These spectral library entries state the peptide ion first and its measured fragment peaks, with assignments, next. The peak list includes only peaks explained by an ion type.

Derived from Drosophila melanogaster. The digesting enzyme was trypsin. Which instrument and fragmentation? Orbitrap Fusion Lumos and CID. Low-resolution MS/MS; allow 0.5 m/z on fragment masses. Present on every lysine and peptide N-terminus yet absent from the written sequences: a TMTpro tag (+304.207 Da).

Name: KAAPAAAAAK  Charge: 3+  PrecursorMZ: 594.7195
369.3, 8 (b1^2+) / 404.7, 17 (b2^2+) /
440.4, 100 (b3^2+) / 451.4, 23 (y1) /
488.9, 2 (b4^2+) / 522.4, 24 (y2) /
524.4, 27 (b5^2+) / 560.0, 68 (b6^2+) /
588.9, 13 (precursor-H2O^3+) / 631.1, 47 (b8^2+) /
664.5, 17 (y4) / 665.6, 5 (y4 13C) /
666.4, 16 (b9^2+) / 735.5, 12 (y5) /
736.5, 3 (y5 13C) / 806.6, 3 (y6) /
879.6, 6 (b3) / 903.6, 37 (y7) /
904.6, 10 (y7 13C) / 974.7, 3 (y8) /
1045.7, 3 (y9)
Match confidence: almost certain, 99%

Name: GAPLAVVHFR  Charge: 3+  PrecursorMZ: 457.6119
175.1, 7 (y1) / 230.2, 13 (y3^2+) /
265.7, 32 (b3^2+) / 279.7, 16 (y4^2+) /
305.2, 3 (y2-NH3) / 322.2, 30 (y2) /
329.3, 22 (y5^2+) / 357.8, 46 (b5^2+) /
364.8, 22 (y6^2+) / 407.3, 32 (b6^2+) /
433.3, 37 (b2) / 434.3, 5 (b2 13C) /
451.6, 100 (precursor-H2O^3+) / 469.9, 6 (y8^2+) /
525.3, 12 (b8^2+) / 558.3, 59 (y4) /
559.4, 14 (y4 13C) / 599.0, 3 (b9^2+) /
643.5, 33 (b4) / 644.4, 8 (b4 13C) /
657.4, 27 (y5) / 658.4, 9 (y5 13C) /
714.5, 48 (b5) / 715.4, 11 (b5 13C) /
728.5, 18 (y6) / 729.4, 7 (y6 13C) /
813.6, 13 (b6) / 814.6, 3 (b6 13C) /
912.5, 4 (b7)
Match confidence: almost certain, 99%